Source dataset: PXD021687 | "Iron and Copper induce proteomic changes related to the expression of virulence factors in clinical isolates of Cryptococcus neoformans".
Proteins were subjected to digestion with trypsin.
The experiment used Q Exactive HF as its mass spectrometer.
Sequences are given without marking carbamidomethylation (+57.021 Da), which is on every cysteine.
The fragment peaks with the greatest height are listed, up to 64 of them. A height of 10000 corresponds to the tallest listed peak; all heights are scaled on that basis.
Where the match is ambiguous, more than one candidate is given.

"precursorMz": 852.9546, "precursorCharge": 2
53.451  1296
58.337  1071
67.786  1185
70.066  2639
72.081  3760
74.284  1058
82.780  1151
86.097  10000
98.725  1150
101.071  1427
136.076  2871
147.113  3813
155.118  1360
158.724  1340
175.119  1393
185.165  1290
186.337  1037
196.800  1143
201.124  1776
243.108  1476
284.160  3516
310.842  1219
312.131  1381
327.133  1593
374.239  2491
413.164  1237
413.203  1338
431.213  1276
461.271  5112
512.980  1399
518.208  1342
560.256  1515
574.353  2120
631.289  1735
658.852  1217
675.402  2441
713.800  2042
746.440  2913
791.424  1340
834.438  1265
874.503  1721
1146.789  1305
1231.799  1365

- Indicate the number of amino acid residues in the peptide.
  The peptide has 16 residues.

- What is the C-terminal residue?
  Lysine (K)

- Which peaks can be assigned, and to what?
  86.10 imm. L/I; 101.07 imm. Q; 147.11 y1+; 201.12 b2+; 284.16 b3-H2O+; 374.24 y3+; 413.20 b4-H2O+; 431.21 b4+; 461.27 y4+; 560.26 b5+; 574.35 y5+; 631.29 b6+; 675.40 y6+; 746.44 y7+; 874.50 y8+

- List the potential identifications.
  {"ISTEEASLQATLSNIK": "confident, 99%"}

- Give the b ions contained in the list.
  b2, b4, b5 and b6.

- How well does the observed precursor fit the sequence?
  Against the calculated m/z of 852.9543, the error is +0.3 ppm.

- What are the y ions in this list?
  y1, y3, y4, y5, y6, y7 and y8.

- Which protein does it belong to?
  ATP synthase subunit d, mitochondrial (CNAG_07487, J9VLM0), residues 110 to 125.